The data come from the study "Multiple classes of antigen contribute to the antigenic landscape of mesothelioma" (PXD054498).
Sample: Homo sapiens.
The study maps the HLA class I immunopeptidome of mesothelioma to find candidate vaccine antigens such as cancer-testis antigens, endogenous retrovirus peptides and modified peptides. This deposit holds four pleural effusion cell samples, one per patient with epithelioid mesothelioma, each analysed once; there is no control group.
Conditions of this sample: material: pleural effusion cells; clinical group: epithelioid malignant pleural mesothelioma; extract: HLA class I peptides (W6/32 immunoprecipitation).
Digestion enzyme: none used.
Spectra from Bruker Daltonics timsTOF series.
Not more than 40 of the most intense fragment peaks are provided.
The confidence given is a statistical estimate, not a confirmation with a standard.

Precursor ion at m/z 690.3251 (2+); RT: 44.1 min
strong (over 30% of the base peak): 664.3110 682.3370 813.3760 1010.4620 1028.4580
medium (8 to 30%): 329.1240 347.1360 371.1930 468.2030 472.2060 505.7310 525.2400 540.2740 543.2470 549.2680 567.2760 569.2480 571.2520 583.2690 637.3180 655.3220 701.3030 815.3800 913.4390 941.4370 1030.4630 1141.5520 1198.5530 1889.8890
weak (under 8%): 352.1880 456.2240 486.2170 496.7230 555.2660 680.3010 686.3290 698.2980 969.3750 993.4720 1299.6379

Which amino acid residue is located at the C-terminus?
Tyrosine (Y)

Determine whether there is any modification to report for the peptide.
Modifications to report: none.

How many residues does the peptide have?
12 residues long.

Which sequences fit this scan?
1) QEIDPVMQSLGY | 99%

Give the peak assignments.
329.12 internal MQS-18; 347.14 internal MQS; 352.19 y(3); 371.19 b(3); 456.22 internal PVMQ; 468.20 b(4)-18; 486.22 b(4); 549.27 y(5)-18; 555.27 a(5); 567.28 y(5); 583.27 b(5); 680.30 y(6)-18; 682.34 b(6); 813.38 b(7); 913.44 a(8); 941.44 b(8); 1010.46 b(9)-18; 1028.46 b(9); 1141.55 b(10); 1198.55 b(11)

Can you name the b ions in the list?
b3, b4, b5, b6, b7, b8, b9, b10 and b11.

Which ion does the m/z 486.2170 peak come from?
m/z 486.2170 is b(4): the first 4 residues (QEID), charge 1+.

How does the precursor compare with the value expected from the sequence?
The theoretical value, m/z 690.3292, yields a relative error of -6.0 ppm.